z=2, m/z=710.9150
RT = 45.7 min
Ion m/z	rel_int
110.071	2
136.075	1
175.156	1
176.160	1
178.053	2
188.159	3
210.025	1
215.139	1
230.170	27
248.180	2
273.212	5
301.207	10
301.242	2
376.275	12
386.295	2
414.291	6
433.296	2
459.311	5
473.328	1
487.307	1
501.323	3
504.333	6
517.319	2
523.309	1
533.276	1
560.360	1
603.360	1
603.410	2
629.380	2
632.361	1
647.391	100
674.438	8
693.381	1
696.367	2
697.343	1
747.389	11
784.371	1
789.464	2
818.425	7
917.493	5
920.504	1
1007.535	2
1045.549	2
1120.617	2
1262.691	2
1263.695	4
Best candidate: [+229.1629]-ALSMDAVQK[+229.1629] (prob. 99%)
Modifications: a TMT 6/10/11-plex tag on the N-terminus and a TMT 6/10/11-plex tag on K9
Theoretical neutral mass: 1419.8161 Da
Precursor error: -0.5 ppm
Explained intensity: 44%
Backbone bonds with an ion: 8 of 8
Residues the ladder does not order: none
Fragment assignments:
tag ion	230.170
y1	376.275
b5	747.389
b1	301.207
y4	674.438
b6	818.425
y2	504.333
b2	414.291
a1	273.212
b7	917.493
b3	501.323
y7	1007.535
a2	386.295
y5	789.464
b8	1045.549
y8	1120.617
a3	473.328
y2-NH3	487.307
b4	632.361
y6	920.504

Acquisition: Protease: trypsin.